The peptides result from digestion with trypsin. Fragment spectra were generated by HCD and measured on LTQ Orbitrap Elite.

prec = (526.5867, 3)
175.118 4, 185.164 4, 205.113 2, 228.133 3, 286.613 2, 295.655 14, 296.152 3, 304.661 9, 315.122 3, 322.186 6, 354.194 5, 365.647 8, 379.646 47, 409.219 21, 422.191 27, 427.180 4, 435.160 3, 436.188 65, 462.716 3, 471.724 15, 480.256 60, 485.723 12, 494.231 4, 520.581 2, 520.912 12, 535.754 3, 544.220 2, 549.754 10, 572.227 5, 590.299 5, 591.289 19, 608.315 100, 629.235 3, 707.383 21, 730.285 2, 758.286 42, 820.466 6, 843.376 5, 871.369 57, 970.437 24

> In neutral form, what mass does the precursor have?
1576.738 Da; that is (m/z − 1.00728) times 3.

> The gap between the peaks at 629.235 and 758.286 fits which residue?
The interval measures 129.051 and matches glutamate (E), residue mass 129.043.

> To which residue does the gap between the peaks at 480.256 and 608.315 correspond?
Here the gap is 128.059, a match for glutamine (Q) with its residue mass of 128.059.

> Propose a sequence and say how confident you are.
(pyro)-QGHEHGELVQASFR, 0.99

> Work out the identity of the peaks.
608.315	y5
436.188	b8²⁺
480.256	y4
871.369	b8
379.646	b7²⁺
758.286	b7
970.437	b9
707.383	y6
409.219	y3
591.289	y5-NH3
295.655	y5-H2O²⁺
485.723	b9²⁺
520.912	prec-NH3³⁺
549.754	b10²⁺
304.661	y5²⁺
820.466	y7
322.186	y2
354.194	y6²⁺
590.299	y5-H2O
843.376	a8
572.227	b5
175.118	y1
427.180	b8-H2O²⁺
228.133	VQ internal
435.160	b4
629.235	b6
315.122	b6²⁺
286.613	b5²⁺
730.285	a7
205.113	y3²⁺
520.581	prec-H2O³⁺

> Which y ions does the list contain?
y1, y2, y3, y4, y5, y6 and y7.

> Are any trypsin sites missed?
No.

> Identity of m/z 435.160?
You are looking at b4 at m/z 435.160, which corresponds to the first 4 residues (QGHE), charge 1+.